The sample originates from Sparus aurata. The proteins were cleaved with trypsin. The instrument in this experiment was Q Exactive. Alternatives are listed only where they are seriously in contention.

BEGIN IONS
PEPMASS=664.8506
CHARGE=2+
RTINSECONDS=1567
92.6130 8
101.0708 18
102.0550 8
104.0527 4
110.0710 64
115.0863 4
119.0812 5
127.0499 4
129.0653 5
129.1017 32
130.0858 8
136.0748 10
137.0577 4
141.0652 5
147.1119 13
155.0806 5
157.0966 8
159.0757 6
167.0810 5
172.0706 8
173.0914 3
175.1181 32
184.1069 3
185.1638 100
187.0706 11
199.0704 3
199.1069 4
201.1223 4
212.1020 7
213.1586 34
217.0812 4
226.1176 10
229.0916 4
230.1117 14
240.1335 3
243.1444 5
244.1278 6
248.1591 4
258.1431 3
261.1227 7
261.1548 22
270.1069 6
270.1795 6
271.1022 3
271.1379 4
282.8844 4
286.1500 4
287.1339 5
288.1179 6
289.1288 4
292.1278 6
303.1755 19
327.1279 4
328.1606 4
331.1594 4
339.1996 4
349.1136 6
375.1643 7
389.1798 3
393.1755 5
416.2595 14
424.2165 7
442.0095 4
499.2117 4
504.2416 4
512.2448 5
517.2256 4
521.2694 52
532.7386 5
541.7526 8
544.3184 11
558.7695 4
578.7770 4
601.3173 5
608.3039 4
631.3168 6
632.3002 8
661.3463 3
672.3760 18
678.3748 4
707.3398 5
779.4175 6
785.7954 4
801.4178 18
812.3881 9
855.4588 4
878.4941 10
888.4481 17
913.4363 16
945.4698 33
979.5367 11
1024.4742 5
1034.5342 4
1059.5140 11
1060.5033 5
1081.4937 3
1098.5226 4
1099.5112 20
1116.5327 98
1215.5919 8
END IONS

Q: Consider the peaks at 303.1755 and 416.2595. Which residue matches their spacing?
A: Difference 113.0840, in line with leucine or isoleucine (L/I) (residue mass 113.0841).

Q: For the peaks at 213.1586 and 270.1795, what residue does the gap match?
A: The separation is 57.0209, consistent with glycine (G) at residue mass 57.0215.

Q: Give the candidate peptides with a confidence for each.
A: IVGNGSEQQLQR (prob. 99%)

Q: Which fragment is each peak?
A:
175.1181 → y1
303.1755 → y2
416.2595 → y3
544.3184 → y4
672.3760 → y5
801.4178 → y6
888.4481 → y7
945.4698 → y8
1059.5140 → y9
1116.5327 → y10
558.7695 → y10 2+
1215.5919 → y11
608.3039 → y11 2+
213.1586 → b2
270.1795 → b3
913.4363 → b9
286.1500 → y2-NH3
1098.5226 → y10-H2O
1099.5112 → y10-NH3
424.2165 → b5-NH3
185.1638 → a2
129.1017 → int VG-CO
157.0966 → int VG
172.0706 → int GN
199.0704 → int SE-H2O
217.0812 → int SE
229.0916 → int GNG
271.1379 → int VGN
328.1606 → int VGNG
101.0708 → Imm-Q
102.0550 → Imm-E
Likely interfering peptide: ADTQTYQPYNK (2+), giving y1 147.1119, b2 187.0706, y2 261.1548, b3 288.1179, b5 517.2256, y4 521.2694, y6 812.3881